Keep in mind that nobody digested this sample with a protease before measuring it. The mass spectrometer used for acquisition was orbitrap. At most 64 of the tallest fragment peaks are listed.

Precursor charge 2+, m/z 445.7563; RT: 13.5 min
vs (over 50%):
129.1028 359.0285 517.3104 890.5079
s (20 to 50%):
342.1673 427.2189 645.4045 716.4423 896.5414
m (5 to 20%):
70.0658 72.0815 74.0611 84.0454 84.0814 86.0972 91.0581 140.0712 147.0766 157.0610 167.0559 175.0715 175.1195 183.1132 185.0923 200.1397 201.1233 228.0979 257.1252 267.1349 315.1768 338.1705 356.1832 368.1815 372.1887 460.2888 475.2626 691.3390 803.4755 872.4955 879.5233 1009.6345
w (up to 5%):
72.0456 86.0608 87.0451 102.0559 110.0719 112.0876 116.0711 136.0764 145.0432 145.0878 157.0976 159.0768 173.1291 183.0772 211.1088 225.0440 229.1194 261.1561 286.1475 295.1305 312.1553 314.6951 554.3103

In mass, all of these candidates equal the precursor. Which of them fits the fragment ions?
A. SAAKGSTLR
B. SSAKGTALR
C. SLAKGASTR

The answer is B, SSAKGTALR. Count the b and y ions that match: 3 for A, 7 for B and 3 for C.

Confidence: near certain
Peak assignments:
precursor 890.5079
y5 517.3104
y6 645.4045
y7 716.4423
y1 175.1195
immonium L/I 86.0972
y8 803.4755
immonium T 74.0611
immonium K-NH3 84.0814
b2 175.0715
a2 147.0766
b3-H2O 228.0979
y4 460.2888
b2-H2O 157.0610
y6-NH3^2 314.6951
immonium R-NH3 112.0876